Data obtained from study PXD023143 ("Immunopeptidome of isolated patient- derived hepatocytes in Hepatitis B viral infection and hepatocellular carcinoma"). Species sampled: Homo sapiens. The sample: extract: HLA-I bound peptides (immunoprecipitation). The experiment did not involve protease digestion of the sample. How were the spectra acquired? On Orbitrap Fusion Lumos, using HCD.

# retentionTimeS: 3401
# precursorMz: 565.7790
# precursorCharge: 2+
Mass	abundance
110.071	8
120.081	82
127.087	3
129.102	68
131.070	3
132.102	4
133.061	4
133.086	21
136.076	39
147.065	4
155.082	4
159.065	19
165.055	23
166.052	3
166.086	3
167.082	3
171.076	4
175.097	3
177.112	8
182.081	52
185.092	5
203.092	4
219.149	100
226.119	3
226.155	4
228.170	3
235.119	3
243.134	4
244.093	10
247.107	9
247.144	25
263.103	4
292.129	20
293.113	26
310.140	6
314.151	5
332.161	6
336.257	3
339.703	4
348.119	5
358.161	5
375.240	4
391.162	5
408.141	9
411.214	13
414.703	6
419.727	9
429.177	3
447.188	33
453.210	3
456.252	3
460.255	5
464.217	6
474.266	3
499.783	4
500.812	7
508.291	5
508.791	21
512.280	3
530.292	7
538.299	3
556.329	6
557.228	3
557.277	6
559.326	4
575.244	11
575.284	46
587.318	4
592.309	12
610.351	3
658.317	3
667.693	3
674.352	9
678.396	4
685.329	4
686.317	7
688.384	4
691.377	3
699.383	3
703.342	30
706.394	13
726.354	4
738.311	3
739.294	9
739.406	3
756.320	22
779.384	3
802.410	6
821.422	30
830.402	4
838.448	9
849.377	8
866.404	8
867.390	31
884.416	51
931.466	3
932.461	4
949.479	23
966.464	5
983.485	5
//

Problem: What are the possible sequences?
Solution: FVKPSFDQY
Conf.: very high

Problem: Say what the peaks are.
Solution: 120.08: imm(F); 136.08: imm(Y); 167.08: internal PS-H2O; 182.08: y1+; 185.09: internal PS; 219.15: a2+; 226.16: internal KP; 228.17: internal VK; 244.09: internal DQ; 247.14: b2+; 263.10: internal FD; 292.13: y2-H2O+; 293.11: y2-NH3+; 310.14: y2+; 314.15: internal PSF-H2O; 332.16: internal PSF; 375.24: b3+; 391.16: internal FDQ; 408.14: y3-NH3+; 411.21: b7++; 447.19: internal PSFD; 460.26: internal KPSF; 559.33: b5+; 575.24: internal PSFDQ; 678.40: a6+; 688.38: b6-H2O+; 706.39: b6+; 738.31: y6-H2O+; 739.29: y6-NH3+; 756.32: y6+; 821.42: b7+; 866.40: y7-H2O+; 867.39: y7-NH3+; 884.42: y7+; 931.47: b8-H2O+; 932.46: b8-NH3+; 949.48: b8+; 966.46: y8-NH3+; 983.49: y8+

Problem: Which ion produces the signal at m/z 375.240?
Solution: The peak at m/z 375.240 belongs to b3+, i.e. the first 3 residues (FVK), charge 1+.

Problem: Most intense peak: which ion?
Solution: The peak at m/z 219.149 is a2+: the first 2 residues (FV), charge 1+, minus CO.

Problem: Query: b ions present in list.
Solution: b2, b3, b5, b6, b7 and b8.